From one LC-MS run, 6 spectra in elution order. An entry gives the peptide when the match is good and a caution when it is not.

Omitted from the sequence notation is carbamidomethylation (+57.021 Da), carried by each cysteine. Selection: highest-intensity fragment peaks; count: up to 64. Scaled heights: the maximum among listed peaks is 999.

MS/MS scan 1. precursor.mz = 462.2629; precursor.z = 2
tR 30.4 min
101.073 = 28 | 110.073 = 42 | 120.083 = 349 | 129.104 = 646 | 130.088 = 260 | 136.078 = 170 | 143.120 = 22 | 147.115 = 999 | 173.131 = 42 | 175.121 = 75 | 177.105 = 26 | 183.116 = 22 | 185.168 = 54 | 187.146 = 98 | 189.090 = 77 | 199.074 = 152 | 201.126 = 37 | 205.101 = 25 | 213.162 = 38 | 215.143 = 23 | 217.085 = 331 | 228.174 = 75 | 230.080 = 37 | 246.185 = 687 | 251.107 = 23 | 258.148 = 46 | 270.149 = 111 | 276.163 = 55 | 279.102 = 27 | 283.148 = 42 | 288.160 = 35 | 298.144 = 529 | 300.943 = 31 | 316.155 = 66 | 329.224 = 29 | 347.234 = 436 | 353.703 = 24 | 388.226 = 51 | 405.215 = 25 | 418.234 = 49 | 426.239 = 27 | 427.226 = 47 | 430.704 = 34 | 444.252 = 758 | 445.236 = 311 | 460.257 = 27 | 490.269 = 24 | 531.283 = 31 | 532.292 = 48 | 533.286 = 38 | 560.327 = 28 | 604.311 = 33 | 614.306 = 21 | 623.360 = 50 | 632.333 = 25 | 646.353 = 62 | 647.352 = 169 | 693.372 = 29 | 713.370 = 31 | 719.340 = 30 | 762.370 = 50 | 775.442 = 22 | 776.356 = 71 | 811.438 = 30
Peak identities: y1 +K 147.115 | b2 +KE 258.148 | b3 +F 405.215 | b5 +LN 632.333 | y1-17 130.088 | y6-18 647.352 | Imm-F 120.083
Possible identities:
1. KEFLNSGK as its M+1 isotope, 50%

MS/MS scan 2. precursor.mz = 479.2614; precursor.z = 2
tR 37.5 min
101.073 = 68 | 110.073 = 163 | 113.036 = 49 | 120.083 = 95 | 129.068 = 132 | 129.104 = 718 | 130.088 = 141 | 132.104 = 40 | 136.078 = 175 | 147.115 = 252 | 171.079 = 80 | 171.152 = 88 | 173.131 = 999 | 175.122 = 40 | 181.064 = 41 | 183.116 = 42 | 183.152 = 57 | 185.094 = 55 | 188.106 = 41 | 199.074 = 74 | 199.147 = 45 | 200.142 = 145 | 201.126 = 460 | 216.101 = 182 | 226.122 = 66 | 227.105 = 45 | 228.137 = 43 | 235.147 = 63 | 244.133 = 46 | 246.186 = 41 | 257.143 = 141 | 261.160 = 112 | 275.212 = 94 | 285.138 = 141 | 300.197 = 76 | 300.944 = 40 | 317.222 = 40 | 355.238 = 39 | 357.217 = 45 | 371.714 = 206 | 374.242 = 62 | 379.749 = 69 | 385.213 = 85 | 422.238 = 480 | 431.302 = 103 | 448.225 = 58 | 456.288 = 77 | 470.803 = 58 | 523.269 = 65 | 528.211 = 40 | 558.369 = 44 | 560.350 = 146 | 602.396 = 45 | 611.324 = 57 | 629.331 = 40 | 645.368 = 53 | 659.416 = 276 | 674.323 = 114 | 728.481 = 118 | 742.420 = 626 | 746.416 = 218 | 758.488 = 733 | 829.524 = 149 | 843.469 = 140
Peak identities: y1 +L 132.104 | y5 645.368 | y6 +P 742.420 | y6^2 371.714 | b2 +TN 216.101 | b2-17 199.074 | a2 188.106
Possible identities:
1. TNPERVEL, 25%

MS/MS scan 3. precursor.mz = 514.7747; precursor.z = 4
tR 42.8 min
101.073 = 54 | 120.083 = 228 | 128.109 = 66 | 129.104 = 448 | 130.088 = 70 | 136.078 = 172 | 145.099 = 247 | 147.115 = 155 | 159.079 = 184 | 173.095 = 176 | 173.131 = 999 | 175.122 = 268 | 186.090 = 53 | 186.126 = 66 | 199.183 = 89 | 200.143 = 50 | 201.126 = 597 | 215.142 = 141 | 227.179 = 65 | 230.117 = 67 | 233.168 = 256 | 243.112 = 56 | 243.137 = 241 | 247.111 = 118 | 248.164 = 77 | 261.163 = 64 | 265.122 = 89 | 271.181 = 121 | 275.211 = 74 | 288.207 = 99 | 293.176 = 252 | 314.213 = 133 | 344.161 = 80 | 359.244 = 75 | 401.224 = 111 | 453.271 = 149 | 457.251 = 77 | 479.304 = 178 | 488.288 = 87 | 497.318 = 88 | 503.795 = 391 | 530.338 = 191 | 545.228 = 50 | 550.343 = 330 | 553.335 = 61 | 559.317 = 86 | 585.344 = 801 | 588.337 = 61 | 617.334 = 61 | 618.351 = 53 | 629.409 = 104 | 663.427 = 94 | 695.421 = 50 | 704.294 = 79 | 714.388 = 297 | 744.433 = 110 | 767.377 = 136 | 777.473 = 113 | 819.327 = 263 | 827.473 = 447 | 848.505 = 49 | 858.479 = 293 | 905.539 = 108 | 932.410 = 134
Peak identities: y1 +K 147.115 | y2 +K 275.211 | y4 +GF 479.304 | y5 +A 550.343 | y6 +I 663.427 | y7 +N 777.473 | y8 +A 848.505 | y9 +G 905.539 | y9^2 453.271 | y10^2 +T 503.795 | y11^2 +V 553.335 | y1-18 129.104 | y1-17 130.088 | b6-18 704.294 | b7-18 819.327 | b8-18 932.410 | a2 265.122 | int TGA 230.117 | int GAN 243.112 | int LVT 314.213 | int TGAN 344.161 | Imm-F 120.083 | Imm-Y 136.078
Possible identities:
1. EYGKEDDLVTGANIAGFKK as its M+1 isotope, 99%
Explained intensity: 32%

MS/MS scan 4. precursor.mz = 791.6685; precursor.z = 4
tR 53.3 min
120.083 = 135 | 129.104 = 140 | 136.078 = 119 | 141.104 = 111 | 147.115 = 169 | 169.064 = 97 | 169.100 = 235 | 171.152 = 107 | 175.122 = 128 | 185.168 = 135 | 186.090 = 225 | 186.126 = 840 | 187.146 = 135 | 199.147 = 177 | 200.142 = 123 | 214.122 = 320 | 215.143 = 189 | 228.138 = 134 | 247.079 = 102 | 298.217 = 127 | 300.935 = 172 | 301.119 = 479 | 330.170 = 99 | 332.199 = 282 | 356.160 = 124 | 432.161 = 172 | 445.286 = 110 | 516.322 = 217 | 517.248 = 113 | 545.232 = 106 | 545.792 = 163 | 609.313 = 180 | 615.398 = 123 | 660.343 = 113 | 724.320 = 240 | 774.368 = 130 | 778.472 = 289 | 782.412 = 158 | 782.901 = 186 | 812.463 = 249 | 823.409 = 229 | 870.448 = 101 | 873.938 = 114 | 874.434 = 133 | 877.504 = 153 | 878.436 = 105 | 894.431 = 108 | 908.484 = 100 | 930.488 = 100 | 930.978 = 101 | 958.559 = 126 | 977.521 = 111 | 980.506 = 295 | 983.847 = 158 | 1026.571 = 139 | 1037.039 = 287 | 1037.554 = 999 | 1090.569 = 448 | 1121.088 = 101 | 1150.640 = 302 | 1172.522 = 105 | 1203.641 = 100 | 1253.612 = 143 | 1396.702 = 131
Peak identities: y1 +R 175.122 | y5 609.313 | y7 +VD 823.409 | y10 +PAV 1090.569 | y10^2 545.792 | y11 +I 1203.641 | y19^2 980.506 | y28^3 983.847 | b2 +NV 214.122 | b20^2 1037.039 | b22^2 +PA 1121.088 | y6-64 660.343 | y10-64 1026.571 | a2 186.126 | int GAG 186.090 | int AGV 228.138 | Imm-F 120.083 | Imm-Y 136.078
Possible identities:
1. NVTTTTHTSFLGAGVYTHAIPAVVDSM(ox)ISR as its M+1 isotope, 90%
Explained intensity: 34%

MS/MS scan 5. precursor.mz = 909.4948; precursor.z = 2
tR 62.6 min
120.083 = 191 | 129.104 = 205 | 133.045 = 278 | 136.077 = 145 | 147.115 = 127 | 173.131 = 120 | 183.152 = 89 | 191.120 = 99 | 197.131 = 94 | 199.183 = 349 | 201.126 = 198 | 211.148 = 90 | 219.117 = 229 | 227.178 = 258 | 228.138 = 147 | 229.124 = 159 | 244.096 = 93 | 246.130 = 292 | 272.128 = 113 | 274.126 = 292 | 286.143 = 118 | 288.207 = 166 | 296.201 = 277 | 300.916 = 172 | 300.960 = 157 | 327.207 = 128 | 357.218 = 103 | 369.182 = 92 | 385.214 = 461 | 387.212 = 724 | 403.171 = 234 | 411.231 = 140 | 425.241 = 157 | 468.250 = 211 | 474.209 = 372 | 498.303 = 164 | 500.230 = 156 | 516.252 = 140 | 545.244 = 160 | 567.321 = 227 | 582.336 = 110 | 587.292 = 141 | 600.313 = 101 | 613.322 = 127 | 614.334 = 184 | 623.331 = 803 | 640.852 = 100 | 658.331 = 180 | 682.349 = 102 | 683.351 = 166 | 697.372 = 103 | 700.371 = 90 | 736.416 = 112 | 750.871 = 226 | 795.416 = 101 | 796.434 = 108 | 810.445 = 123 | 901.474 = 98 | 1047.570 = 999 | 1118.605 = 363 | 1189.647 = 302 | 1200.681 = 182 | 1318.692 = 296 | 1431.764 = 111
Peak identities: y1 +K 147.115 | y5 623.331 | y6 +L 736.416 | y9 +PS(fo)V 1047.570 | y10 +A 1118.605 | y11 +A 1189.647 | y12 +E 1318.692 | y13 +I 1431.764 | b2 +II 227.178 | b3 +C 387.212 | y1-18 129.104 | a2 199.183 | int EAA 272.128 | int EAAP 369.182 | int IEAA 385.214 | int CIE 403.171 | int CIEA 474.209 | int ICIE 516.252 | Imm-F 120.083 | Imm-C(cam) 133.045
Possible identities:
1. IICIEAAPS(fo)VLPMFTK, 85%
Explained intensity: 50%

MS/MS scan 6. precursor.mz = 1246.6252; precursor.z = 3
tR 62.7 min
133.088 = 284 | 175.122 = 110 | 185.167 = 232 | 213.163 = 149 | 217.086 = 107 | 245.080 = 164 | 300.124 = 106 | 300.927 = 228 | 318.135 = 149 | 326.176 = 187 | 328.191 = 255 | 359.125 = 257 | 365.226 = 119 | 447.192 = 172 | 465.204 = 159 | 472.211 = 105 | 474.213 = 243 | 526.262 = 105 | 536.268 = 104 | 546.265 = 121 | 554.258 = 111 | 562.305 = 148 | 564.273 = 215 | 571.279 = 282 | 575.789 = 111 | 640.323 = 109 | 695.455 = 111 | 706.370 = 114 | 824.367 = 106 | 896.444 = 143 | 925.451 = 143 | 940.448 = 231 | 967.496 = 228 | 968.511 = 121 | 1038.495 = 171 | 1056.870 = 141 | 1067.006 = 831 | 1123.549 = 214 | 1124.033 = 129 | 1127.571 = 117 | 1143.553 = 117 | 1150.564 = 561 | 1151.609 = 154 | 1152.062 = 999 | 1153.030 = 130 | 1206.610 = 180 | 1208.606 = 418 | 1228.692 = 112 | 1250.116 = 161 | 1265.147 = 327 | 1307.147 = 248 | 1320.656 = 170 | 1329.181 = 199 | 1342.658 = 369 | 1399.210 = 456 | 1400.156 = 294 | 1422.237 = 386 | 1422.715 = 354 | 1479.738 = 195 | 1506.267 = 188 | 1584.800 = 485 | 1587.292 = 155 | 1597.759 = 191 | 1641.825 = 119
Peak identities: y3 +FAK 365.226 | y21^2 1127.571 | y23^2 +GT 1206.610 | y24^2 +S 1250.116 | y25^2 +N 1307.147 | y26^2 +A 1342.658 | y27^2 +I 1399.210 | y30^2 +YNV 1587.292 | b2 +TD 217.086 | b3 +T 318.135 | b4 +F 465.204 | b5 +V 564.273 | b8 +YNV 940.448 | b3-18 300.124 | b4-18 447.192 | b5-18 546.265 | b7-17 824.367
Possible identities:
1. TDTFVYNVIANSGTGANLFETGELDRAELTGDFAK as its M+1 isotope, 90%
Explained intensity: 22%

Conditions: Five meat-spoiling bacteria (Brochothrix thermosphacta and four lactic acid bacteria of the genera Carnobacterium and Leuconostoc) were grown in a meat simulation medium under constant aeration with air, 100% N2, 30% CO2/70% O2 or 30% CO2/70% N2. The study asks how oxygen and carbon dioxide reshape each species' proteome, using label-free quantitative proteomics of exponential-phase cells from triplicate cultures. Conditions of this sample: material: bacterial cells; medium: meat simulation medium; time: exponential growth phase. enzyme=trypsin. Instrument used: Q Exactive HF-X. Fragmentation used: HCD.